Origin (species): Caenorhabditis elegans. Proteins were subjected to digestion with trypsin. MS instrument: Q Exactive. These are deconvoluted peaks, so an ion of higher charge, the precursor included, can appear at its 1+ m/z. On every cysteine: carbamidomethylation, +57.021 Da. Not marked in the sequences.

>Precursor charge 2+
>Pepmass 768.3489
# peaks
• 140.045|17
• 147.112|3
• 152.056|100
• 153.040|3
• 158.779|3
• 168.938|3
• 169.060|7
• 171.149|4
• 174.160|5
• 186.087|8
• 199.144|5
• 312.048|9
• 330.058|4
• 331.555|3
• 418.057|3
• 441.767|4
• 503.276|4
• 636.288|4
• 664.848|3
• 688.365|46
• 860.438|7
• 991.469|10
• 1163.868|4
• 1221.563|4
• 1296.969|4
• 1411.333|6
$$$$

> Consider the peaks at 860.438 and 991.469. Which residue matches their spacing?
Gap 131.031: methionine (M), residue mass 131.040.

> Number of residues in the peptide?
13 residues long.

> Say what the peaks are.
y8	991.469
b2	186.087
y7	860.438
b2-NH3	169.060
y4	503.276
y10	1221.563
y1	147.112

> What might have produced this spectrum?
GQEETMLDEVEQK
Estimated probability: 0.99

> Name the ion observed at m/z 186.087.
m/z 186.087, ion b2, the first 2 residues (GQ), charge 1+.

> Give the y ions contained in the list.
y1, y4, y7, y8 and y10.

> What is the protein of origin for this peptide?
ATP-dependent RNA helicase (ddx-10, Q9N478), residues 51 to 63.